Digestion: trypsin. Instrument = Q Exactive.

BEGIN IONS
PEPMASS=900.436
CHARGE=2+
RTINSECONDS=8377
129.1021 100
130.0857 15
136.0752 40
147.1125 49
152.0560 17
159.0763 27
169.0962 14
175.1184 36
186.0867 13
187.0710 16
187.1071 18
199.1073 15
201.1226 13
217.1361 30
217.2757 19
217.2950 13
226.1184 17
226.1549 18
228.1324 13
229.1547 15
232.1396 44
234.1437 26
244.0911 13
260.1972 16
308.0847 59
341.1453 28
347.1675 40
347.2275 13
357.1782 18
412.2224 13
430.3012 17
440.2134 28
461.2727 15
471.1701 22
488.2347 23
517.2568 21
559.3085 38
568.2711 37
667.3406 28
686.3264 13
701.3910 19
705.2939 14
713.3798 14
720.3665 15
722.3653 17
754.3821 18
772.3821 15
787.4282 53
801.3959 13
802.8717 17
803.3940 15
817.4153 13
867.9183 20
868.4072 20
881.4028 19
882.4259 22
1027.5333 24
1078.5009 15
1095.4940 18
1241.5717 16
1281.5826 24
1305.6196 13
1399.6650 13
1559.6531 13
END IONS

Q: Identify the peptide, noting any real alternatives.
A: KLNYSVDEEYPDLSK
Posterior probability: 99%

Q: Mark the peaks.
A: 129.1021 y1-H2O | 130.0857 y1-NH3 | 136.0752 Y immonium | 147.1125 y1 | 234.1437 y2 | 347.2275 y3 | 559.3085 y5 | 722.3653 y6 | 803.3940 b7-NH3 | 1078.5009 b9 | 1095.4940 y9 | 1241.5717 b10 | 1281.5826 y11

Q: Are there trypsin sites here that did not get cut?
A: 1 left uncut: after K1.

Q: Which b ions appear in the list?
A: b9 and b10.

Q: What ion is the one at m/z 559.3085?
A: m/z 559.3085: y5, the last 5 residues (PDLSK), charge 1+.